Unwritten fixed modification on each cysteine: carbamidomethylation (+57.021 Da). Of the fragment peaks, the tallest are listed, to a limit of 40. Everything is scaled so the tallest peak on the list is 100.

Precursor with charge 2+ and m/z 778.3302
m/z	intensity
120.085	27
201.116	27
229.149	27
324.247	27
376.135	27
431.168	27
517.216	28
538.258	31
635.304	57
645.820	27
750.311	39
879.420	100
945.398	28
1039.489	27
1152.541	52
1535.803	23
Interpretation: ADGCLCPFPFDEK
Confidence: 0.90
Elemental formula: C68H98N16O22S2 | Calculated monoisotopic mass: 1554.6483 Da | Share of listed intensity explained: 51% | Backbone bonds with an ion: 5 of 12 | From protein: Amidase domain-containing protein (T265_08816, A0A075A737) | Location: 347-359 | Protein's organism: Opisthorchis viverrini | Observed mass: 1554.646 Da | Residues whose order the peaks leave open: A1-C4, P7-F8, F10-K13
Marked peaks: 538.26 is y4; 635.30 is y5; 879.42 is y7; 1039.49 is y8; 1152.54 is y9; 517.22 is b5

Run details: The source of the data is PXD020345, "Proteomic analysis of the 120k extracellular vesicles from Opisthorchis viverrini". Species sampled: Opisthorchis viverrini. Experimental condition: material: 120k extracellular vesicles from adult worm excretory/secretory products; medium: RPMI 1640 with 1% glucose; extract: intravesicular cargo proteins (sonication release); fraction: gel slice 2. The peptides come from proteins digested with trypsin. The instrument was TripleTOF 6600.